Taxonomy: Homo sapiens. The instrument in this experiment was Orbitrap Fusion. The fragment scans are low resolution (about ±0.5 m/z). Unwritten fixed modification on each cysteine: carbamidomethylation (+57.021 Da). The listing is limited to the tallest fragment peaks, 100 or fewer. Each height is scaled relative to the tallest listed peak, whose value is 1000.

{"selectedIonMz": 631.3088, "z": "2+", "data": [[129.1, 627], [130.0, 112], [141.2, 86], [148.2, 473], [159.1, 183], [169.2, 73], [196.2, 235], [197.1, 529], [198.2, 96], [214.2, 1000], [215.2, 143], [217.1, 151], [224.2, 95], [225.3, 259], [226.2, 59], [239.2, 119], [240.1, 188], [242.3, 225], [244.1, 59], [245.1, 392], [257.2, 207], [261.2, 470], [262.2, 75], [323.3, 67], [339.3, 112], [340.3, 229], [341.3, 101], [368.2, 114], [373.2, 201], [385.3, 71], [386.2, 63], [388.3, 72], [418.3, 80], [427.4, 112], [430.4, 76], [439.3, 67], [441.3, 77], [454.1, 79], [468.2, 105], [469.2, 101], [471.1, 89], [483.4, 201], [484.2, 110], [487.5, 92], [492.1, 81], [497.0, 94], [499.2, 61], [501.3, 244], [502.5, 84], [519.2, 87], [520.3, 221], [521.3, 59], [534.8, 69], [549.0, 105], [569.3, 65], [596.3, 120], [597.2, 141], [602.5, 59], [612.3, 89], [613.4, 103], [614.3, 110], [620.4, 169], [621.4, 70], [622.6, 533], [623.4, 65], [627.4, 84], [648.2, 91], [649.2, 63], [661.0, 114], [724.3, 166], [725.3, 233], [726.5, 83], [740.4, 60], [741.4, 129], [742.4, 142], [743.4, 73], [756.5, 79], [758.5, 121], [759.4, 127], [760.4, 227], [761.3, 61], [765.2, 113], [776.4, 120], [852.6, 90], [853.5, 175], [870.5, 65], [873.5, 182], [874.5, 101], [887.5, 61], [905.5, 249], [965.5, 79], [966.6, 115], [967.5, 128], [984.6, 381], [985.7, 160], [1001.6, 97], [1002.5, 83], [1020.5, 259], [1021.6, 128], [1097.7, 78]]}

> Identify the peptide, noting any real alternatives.
QLDEECLIGGK
How sure: secure, 98%

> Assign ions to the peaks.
[(129.1, "y1-H2O"), (214.2, "a2"), (224.2, "b2-H2O"), (225.3, "b2-NH3"), (242.3, "b2"), (261.2, "y3"), (339.3, "b3-H2O"), (340.3, "b3-NH3"), (468.2, "b4-H2O"), (487.5, "y5"), (622.6, "parent-H2O^2+"), (758.5, "y7-H2O or b6-NH3"), (759.4, "y7-NH3"), (776.4, "y7"), (870.5, "b7-H2O"), (887.5, "y8-H2O"), (905.5, "y8"), (1001.6, "b8"), (1020.5, "y9"), (1021.6, "y9 iso1"), (1097.7, "b10-H2O")]

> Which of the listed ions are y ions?
y3, y5, y7, y8 and y9.

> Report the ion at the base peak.
The annotation at m/z 214.2 is a2, which stands for the first 2 residues (QL), charge 1+, minus CO.

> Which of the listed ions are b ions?
b2 and b8.

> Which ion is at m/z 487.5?
m/z: 487.5 | Ion: y5 | Description: the last 5 residues (LIGGK), charge 1+